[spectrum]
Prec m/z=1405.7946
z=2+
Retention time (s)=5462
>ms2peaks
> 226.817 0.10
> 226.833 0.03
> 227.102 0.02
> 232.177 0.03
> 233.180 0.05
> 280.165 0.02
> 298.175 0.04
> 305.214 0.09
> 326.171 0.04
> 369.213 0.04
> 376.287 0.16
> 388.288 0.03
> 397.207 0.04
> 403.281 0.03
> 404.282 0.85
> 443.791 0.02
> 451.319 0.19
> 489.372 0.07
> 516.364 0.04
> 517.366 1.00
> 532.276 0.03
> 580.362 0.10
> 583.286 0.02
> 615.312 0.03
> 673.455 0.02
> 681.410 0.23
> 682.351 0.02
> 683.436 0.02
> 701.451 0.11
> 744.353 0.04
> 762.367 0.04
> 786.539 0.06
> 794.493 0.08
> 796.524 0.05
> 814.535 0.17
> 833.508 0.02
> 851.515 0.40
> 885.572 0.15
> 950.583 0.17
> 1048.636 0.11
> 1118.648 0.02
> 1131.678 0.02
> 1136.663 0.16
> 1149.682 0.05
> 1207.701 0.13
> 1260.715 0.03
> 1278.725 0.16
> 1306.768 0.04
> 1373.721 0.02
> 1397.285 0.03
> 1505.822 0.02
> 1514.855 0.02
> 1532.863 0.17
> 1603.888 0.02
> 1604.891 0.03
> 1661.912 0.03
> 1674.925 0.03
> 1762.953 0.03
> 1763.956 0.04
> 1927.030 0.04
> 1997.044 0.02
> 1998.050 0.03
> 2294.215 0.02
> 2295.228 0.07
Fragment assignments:
517.366: b2
404.282: b1
851.515: y5
681.410: y3
451.319: y1
950.583: y6
1532.863: y11
814.535: b5
1136.663: y7
1278.725: b9
376.287: a1
885.572: b6
1207.701: y8
701.451: b4
1048.636: b7
580.362: y2
305.214: whole tag
794.493: y4
489.372: a2
786.539: a5
1149.682: b8
796.524: b5-H2O
369.213: int. PSIA
1306.768: y9
1763.956: y13 iso1
326.171: int. PEV
298.175: int. IPS
397.207: int. PEVA
1260.715: b9-H2O
1604.891: b12 iso1
1674.925: b13
1661.912: y12
1998.050: y15 iso1
1762.953: y13
532.276: int. PSIAY
1397.285: precursor-NH3++
1603.888: b12
583.286: int. PEVAW
280.165: int. IPS-H2O
2294.215: y18
683.436: b4-H2O
227.102: int. EP
1514.855: y11-H2O
833.508: y5-H2O
682.351: int. PEVAWV
1997.044: y15
1118.648: y7-H2O
1131.678: b8-H2O
673.455: a4
Rank 1: [TMTpro]-VIPSIAYTEPEVAWVGLTEK[TMTpro]
Reliability: almost certain
Alternative assignments: -
Mods: a TMTpro tag on the N-terminus and a TMTpro tag on K20; Chemical formula: C119[13C]14H210N24[15N]4O37; Intensity explained: 91%; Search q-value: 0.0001; Neutral mass: 2809.575 Da; Order taken from the database: P3-S4, P10-E11

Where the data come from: Digested with trypsin. The instrument used was Orbitrap Fusion Lumos.